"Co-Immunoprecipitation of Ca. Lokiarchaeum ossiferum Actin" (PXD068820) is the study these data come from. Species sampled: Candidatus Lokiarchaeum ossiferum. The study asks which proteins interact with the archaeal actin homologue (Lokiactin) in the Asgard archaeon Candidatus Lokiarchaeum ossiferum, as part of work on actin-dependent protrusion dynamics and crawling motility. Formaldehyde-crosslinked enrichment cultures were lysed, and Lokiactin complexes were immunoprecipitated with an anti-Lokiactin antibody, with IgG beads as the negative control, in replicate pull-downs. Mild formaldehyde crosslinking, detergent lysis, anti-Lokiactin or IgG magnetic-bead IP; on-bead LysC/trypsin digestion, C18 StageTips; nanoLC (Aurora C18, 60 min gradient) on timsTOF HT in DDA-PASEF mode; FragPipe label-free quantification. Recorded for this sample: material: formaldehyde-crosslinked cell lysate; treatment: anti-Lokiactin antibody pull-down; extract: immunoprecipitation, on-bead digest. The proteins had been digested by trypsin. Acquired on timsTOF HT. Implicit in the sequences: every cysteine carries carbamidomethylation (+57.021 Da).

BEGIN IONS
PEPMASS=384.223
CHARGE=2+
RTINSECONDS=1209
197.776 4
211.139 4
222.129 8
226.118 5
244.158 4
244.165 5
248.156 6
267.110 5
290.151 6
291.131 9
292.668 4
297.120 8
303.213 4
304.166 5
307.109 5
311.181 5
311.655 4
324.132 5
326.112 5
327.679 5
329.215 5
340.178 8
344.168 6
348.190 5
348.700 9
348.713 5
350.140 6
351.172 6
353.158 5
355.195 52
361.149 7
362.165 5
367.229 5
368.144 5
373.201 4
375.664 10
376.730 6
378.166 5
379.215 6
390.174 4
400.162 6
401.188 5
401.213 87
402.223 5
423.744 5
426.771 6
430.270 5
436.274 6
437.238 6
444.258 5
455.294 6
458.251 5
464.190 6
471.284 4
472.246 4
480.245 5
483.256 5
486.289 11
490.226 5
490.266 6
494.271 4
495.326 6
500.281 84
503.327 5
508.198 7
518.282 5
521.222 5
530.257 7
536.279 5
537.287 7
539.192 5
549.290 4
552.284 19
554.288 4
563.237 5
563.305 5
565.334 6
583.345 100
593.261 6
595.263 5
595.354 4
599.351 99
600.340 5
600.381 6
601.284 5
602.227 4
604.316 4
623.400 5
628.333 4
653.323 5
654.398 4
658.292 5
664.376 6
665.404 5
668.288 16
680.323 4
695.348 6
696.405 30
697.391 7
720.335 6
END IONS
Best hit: APVVPER
Conf.: almost certain
PTMs: none
Elemental formula: C34H58N10O10
Monoisotopic mass: 766.4337 Da
Matched intensity: 33%
Backbone bonds with an ion: 5 of 6
Species: Candidatus Lokiarchaeum
Order taken from the database: E6-R7
Ion assignments:
304.17 → y2+
401.21 → y3+
500.28 → y4+
599.35 → y5+
696.41 → y6+
348.70 → y6++
367.23 → b4+
483.26 → y4-NH3+